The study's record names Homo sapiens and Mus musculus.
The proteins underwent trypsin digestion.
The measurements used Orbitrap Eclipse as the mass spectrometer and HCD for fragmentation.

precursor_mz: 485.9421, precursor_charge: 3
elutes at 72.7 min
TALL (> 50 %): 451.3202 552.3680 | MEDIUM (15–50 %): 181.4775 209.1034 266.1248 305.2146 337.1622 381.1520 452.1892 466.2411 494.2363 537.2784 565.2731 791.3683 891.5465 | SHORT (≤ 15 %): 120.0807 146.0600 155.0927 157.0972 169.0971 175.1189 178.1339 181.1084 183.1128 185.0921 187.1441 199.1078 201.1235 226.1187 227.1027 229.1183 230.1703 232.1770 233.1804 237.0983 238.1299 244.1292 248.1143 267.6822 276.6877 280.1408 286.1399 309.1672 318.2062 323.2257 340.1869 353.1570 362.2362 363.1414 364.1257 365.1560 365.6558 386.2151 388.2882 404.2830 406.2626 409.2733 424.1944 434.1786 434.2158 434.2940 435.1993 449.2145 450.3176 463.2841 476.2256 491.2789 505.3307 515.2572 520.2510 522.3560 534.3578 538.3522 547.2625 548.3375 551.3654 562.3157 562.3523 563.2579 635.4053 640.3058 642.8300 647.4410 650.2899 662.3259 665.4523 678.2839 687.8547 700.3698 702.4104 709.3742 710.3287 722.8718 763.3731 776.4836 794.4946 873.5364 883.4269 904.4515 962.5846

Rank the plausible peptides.
LDGAHAPELTK[TMTpro] [confident]

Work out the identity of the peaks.
ion	m/z
y1	451.3202
y2	552.3680
b6	565.2731
int. GAH	266.1248
int. DGAH	381.1520
intact tag	305.2146
int. GAHA	337.1622
b8	791.3683
b5	494.2363
a6	537.2784
a5	466.2411
y5	891.5465
a2	201.1235
b7	662.3259
y3	665.4523
b6-H2O	547.2625
b2	229.1183
y5-H2O	873.5364
a8	763.3731
y4-H2O	776.4836
y2-H2O	534.3578
int. HAPE	435.1993
int. PEL	340.1869
b3	286.1399
y2-H2O++	267.6822
y3-H2O	647.4410
b5-H2O	476.2256
y4	794.4946
y6	962.5846
int. AHA	280.1408
b9	904.4515
y2++	276.6877
y1-NH3	434.2940

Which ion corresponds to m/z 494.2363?
The signal at m/z 494.2363 is annotated b5: the first 5 residues (LDGAH), charge 1+.

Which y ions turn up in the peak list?
y1, y2, y3, y4, y5 and y6.

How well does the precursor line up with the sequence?
Theory gives m/z 485.9424; the error is then -0.6 ppm.